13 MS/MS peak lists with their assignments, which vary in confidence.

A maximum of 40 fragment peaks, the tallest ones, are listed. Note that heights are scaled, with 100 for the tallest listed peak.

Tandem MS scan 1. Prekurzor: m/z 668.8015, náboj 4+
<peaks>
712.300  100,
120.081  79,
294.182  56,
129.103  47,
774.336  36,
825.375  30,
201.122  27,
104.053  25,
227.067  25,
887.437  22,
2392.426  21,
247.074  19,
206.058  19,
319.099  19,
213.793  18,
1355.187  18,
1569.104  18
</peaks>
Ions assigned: 104.05 imm(M) | 120.08 imm(F) | 129.10 y1-18 | 201.12 internal TV | 247.07 internal DM | 294.18 y2 | 712.30 y6 | 774.34 b7 | 825.38 y7 | 887.44 b8
Potential peptides: {"SGEHYTVLTDIQGMEDALGDMDFK": 0.60}

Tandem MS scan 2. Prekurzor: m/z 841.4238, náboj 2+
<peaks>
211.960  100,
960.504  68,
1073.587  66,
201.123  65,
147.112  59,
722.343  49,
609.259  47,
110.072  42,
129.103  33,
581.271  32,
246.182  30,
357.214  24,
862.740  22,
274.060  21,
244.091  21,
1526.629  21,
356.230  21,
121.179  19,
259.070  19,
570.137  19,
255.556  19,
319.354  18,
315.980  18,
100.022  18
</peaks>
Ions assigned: 110.07 imm(H) | 129.10 y1-18 | 147.11 y1 | 201.12 a2 | 244.09 internal NE | 246.18 y2 | 356.23 y3-18 | 357.21 y3-17 | 581.27 a5 | 609.26 b5 | 722.34 b6 | 960.50 y9 | 1073.59 y10
Potential peptides: {"DINEHLSVGDEVQVK": 0.90}
Matched intensity: 65%
Bonds covered: 4 of 14

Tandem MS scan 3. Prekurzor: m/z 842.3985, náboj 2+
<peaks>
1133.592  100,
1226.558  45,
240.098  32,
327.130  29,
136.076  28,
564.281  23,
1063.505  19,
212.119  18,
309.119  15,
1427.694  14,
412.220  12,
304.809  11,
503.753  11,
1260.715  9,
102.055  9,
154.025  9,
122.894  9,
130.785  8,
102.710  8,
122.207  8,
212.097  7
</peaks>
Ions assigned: 102.06 a1 | 136.08 imm(Y) | 240.10 b2-18 | 327.13 b3-18 | 564.28 y5 | 1063.51 y9 | 1226.56 y10
Potential peptides: {"EQSLYEELQSAQMK": 0.60}

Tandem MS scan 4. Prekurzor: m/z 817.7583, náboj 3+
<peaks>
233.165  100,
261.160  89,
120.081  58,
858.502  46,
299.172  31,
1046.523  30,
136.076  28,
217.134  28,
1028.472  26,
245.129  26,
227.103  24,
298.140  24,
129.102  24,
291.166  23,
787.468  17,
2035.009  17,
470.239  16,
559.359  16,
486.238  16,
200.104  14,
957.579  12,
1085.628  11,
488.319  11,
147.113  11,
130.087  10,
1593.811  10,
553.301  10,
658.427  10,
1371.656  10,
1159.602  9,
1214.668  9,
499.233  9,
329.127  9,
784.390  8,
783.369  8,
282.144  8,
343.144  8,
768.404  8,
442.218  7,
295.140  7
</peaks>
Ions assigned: 120.08 imm(F) | 129.10 y1-18 | 130.09 y1-17 | 136.08 imm(Y) | 147.11 y1 | 233.17 a2 | 261.16 b2 | 299.17 internal QVA | 329.13 internal GPC[+71.0371] | 343.14 internal PC[+71.0371]A | 488.32 y5 | 559.36 y6 | 658.43 y7 | 787.47 y8 | 858.50 y9 | 957.58 y10 | 1046.52 y20^2 | 1085.63 y11 | 1214.67 y12 | 1593.81 y15 | 2035.01 b19
Potential peptides: {"FIVGPC[+71.0371]AVESYEQVAEVAAAAKK": 0.90}

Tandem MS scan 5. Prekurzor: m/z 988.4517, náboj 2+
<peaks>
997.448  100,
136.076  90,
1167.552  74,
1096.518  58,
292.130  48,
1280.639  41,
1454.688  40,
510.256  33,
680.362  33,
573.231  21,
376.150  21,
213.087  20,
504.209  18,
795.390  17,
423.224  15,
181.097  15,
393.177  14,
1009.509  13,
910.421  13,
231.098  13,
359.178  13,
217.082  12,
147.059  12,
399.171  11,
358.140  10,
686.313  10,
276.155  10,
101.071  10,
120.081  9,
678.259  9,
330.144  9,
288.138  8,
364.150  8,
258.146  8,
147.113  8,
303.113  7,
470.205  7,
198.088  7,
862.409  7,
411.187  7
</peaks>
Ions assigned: 101.07 imm(Q) | 120.08 imm(F) | 136.08 imm(Y) | 147.11 y1 | 213.09 b2-18 | 231.10 b2 | 258.15 y2-18 | 276.16 y2 | 288.14 internal C[+71.0371]L | 292.13 internal YQ | 303.11 internal QC[+71.0371] | 359.18 internal C[+71.0371]LA | 364.15 internal SFE | 376.15 b3-18 | 393.18 internal TYQ | 423.22 y3 | 504.21 b4-18 | 510.26 y4 | 678.26 b5-18 | 680.36 y6 | 795.39 y7 | 910.42 y8 | 997.45 y9 | 1096.52 y10 | 1167.55 y11 | 1280.64 y12 | 1454.69 y13
Potential peptides: {"ETYQC[+71.0371]LAVSDDGLSFEK": 0.90}

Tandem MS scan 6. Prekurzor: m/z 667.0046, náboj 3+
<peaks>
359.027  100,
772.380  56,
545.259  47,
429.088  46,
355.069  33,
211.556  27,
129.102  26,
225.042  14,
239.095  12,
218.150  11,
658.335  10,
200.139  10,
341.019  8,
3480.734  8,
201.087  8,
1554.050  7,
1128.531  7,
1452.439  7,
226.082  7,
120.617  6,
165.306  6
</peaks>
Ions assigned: 129.10 y1-18 | 200.14 b2 | 218.15 y2 | 545.26 y5 | 658.34 y6 | 772.38 b8
Potential peptides: {"AKTEAAEALENVNLPDDAK": 0.90}
Matched intensity: 35%
Bonds covered: 5 of 18

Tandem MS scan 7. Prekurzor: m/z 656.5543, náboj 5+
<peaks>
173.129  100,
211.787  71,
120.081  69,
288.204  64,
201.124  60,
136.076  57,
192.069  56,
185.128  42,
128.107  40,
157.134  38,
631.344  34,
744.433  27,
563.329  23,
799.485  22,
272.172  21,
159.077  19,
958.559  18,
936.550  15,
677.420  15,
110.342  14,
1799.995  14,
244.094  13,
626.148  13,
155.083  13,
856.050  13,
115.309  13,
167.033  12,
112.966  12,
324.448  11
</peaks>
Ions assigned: 120.08 imm(F) | 136.08 imm(Y) | 173.13 a2 | 201.12 b2 | 272.17 y2 | 563.33 y4 | 936.55 y7
Potential peptides: {"VTGSDQIEVNGLKVEREEPVYFLLYKPR": 0.60}

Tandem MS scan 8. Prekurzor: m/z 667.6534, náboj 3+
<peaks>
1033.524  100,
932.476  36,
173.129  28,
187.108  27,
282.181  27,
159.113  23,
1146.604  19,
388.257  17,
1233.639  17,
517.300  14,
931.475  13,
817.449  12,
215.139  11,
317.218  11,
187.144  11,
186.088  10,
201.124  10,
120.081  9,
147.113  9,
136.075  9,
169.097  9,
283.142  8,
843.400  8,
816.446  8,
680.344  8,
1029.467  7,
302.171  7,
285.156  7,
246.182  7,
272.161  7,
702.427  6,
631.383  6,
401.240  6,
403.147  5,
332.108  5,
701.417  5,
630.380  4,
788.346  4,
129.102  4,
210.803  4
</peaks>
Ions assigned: 120.08 imm(F) | 136.08 imm(Y) | 186.09 b2 | 285.16 b3 | 680.34 y6 | 843.40 y7 | 1029.47 y9
Potential peptides: {"ANVAVAAGNGFGEYGEGYVR": 0.90}
Matched intensity: 11%
Bonds covered: 5 of 19

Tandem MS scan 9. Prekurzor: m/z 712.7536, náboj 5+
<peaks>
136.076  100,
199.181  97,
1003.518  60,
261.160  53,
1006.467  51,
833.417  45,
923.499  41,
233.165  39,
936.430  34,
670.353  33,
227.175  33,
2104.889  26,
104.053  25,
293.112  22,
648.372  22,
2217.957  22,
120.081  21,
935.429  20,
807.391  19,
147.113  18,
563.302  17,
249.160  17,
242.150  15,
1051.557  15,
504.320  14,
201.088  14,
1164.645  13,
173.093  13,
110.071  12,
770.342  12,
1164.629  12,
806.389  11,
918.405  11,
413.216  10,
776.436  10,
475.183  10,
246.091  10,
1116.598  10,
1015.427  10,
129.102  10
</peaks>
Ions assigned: 104.05 imm(M) | 110.07 imm(H) | 120.08 imm(F) | 129.10 y1-18 | 136.08 imm(Y) | 147.11 y1 | 173.09 internal AE-28 | 199.18 a2 | 201.09 internal AE | 227.18 b2 | 413.22 y3 | 670.35 y6 | 833.42 y7 | 1003.52 y9 | 1116.60 y10
Potential peptides: {"LLYGDDVHVFFAEPTHSPC[+71.0371]MLLGLYSGLHEK": 0.60}

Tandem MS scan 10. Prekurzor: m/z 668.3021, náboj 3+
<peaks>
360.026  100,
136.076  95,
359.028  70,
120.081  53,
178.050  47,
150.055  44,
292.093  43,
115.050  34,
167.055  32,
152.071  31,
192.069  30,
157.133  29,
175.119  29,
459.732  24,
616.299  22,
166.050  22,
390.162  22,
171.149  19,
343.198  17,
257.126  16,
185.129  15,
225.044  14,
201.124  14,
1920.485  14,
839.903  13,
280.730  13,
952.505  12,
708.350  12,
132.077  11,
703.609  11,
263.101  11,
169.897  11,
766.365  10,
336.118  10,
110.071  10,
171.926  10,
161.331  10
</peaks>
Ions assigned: 136.08 imm(Y) | 175.12 y1 | 257.13 b2
Potential peptides: {"QQVLYYTGNNEQNEM(+15.99)R": 0.60}

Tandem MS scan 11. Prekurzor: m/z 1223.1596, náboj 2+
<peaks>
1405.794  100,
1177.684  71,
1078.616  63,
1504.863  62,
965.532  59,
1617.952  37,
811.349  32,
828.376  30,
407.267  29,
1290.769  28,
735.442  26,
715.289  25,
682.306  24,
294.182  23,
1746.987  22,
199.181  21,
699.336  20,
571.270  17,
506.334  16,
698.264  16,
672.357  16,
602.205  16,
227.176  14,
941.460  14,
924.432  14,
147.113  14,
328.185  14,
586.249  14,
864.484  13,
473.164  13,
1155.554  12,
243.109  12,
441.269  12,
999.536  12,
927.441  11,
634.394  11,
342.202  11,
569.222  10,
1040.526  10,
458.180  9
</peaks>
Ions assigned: 147.11 y1 | 199.18 a2 | 227.18 b2 | 243.11 internal NQ | 294.18 y2 | 328.19 internal LVD | 342.20 b3 | 407.27 y3 | 441.27 internal LVDI | 473.16 internal DDNQ | 506.33 y4 | 571.27 b5 | 634.39 y5 | 682.31 b6-17 | 699.34 b6 | 735.44 y6 | 811.35 b7-17 | 828.38 b7 | 864.48 y7 | 924.43 b8-17 | 941.46 b8 | 965.53 y8 | 1040.53 b9 | 1078.62 y9 | 1155.55 b10 | 1177.68 y10 | 1290.77 y11 | 1405.79 y12 | 1504.86 y13 | 1617.95 y14 | 1746.99 y15
Potential peptides: {"ILDDNQELVDIVITETQVLFK": 0.99}
Matched intensity: 87%
Bonds covered: 18 of 20

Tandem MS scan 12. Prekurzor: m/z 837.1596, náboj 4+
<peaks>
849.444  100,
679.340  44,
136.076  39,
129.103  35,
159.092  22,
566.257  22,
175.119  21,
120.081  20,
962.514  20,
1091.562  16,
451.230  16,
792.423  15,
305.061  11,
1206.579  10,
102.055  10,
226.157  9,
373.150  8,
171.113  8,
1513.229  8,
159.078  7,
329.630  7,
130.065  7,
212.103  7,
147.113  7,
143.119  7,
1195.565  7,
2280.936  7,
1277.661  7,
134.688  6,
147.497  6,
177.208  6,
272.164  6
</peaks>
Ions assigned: 102.06 imm(E) | 120.08 imm(F) | 136.08 imm(Y) | 143.12 internal LG-28 | 159.09 imm(W) | 171.11 internal LG | 175.12 y1 | 226.16 internal KP | 373.15 b3 | 451.23 y3 | 566.26 y4 | 679.34 y5 | 792.42 y6 | 849.44 y7 | 1091.56 y9 | 1513.23 b26-17^2
Potential peptides: {"WGEKPSFAYEPKPHWDIADELGILDFER": 0.90}
Matched intensity: 70%
Bonds covered: 8 of 27

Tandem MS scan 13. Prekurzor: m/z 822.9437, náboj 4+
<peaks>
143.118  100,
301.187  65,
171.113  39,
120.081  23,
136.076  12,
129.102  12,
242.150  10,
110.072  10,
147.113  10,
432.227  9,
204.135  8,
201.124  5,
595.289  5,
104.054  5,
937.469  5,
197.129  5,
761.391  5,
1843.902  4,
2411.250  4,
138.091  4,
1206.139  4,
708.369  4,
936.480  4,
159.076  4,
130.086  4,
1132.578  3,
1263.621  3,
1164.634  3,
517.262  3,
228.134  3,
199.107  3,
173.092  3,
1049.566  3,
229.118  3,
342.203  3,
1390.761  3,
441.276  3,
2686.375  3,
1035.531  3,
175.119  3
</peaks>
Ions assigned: 104.05 imm(M) | 110.07 imm(H) | 120.08 imm(F) | 129.10 y1-18 | 130.09 y1-17 | 136.08 imm(Y) | 143.12 a2 | 147.11 y1 | 159.08 internal AS | 171.11 b2 | 201.12 internal ID-28 | 204.14 y2 | 229.12 internal ID | 242.15 b3 | 301.19 y3 | 342.20 internal IDL | 432.23 y4 | 595.29 y5 | 708.37 y6 | 936.48 y8 | 1049.57 y9 | 1390.76 y12
Potential peptides: {"GIASSFQSALHILGEHHIDLILLDIYMPGK": 0.90}
Matched intensity: 84%
Bonds covered: 11 of 29

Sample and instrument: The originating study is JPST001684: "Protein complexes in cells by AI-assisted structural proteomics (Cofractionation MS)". Organism: Bacillus subtilis subsp. subtilis str. 168. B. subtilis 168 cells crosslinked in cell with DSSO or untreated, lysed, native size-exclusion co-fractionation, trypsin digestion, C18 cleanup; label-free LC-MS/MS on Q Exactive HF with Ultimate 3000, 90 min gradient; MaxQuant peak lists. For digestion, trypsin was used.